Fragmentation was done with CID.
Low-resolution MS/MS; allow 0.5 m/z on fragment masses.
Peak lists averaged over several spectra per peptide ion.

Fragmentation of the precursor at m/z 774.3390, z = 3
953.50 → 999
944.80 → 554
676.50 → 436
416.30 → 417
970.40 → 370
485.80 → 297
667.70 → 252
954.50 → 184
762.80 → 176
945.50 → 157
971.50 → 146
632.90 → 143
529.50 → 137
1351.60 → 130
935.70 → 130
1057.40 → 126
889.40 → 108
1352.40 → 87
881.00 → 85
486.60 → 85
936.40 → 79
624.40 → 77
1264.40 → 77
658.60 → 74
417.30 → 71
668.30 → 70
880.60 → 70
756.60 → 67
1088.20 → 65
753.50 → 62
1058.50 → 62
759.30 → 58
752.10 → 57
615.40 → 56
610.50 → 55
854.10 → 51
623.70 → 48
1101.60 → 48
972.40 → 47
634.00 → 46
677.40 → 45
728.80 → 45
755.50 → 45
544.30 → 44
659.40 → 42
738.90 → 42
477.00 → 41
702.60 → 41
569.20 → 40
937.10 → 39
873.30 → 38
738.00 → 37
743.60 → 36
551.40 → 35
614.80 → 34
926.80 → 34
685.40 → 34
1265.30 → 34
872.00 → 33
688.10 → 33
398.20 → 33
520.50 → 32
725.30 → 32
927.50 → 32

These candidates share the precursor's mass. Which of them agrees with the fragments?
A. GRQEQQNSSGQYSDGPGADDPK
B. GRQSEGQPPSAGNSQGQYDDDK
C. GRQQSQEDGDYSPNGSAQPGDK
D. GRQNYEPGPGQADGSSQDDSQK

Final answer: C, GRQQSQEDGDYSPNGSAQPGDK.

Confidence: almost certain
Fragment assignments:
398.20: y4-18
416.30: y4
417.30: y4 isotope
485.80: y10^2+
529.50: y11^2+
544.30: y5
615.40: y6
632.90: b11^2+
676.50: b12^2+
759.30: y8
873.30: y9
889.40: b17^2+
944.80: b18-18^2+ or b18-17^2+
953.50: b18^2+
970.40: y10
971.50: y10 isotope
1057.40: y11
1058.50: y11 isotope
1101.60: b10
1264.40: b11
1265.30: b11 isotope
1351.60: b12
1352.40: b12 isotope